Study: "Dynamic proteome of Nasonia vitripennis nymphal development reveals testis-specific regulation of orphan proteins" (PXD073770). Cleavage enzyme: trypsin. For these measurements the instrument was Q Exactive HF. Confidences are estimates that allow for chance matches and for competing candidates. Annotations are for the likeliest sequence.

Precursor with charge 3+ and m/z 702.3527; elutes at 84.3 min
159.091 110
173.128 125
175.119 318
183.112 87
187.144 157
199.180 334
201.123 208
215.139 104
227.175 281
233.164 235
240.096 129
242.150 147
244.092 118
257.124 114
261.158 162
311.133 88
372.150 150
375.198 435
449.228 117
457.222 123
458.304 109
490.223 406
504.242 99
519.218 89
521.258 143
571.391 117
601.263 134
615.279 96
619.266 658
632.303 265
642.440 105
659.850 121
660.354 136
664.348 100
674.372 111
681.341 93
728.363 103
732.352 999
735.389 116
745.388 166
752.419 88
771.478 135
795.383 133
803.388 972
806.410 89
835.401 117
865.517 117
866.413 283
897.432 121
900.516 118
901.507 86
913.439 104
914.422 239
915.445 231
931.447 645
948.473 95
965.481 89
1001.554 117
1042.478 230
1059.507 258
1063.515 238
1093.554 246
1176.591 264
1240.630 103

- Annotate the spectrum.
  175.12 y1 +R | 490.22 y4 +DAE | 619.27 y5 +E | 732.35 y6 +L | 803.39 y7 +A | 931.45 y8 +Q | 1059.51 y9 +Q | 261.16 b2 +IF | 375.20 b3 +N | 504.24 b4 +E | 632.30 b5 +Q | 745.39 b6 +I | 601.26 y5-H2O | 913.44 y8-H2O | 914.42 y8-NH3 | 457.22 y8-H2O++ | 1042.48 y9-NH3 | 615.28 b5-NH3 | 728.36 b6-NH3 | 233.16 a2 | 173.13 internal SL-CO | 183.11 internal SL-H2O | 187.14 internal IT-CO | 201.12 internal SL | 215.14 internal IT | 242.15 internal QI | 244.09 internal NE | 257.12 internal QQ | 372.15 internal NEQ | 519.22 internal FNEQ

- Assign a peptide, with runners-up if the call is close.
  IFNEQITSLQQALEDAER (prob. 0.99)
Another precursor seems to contribute: IKPVAENIFGAVANYLEEK, 3+, precursor 702.38. Ions: 681.34 y5 | 795.38 y6 | 865.52 b8 | 1093.55 y10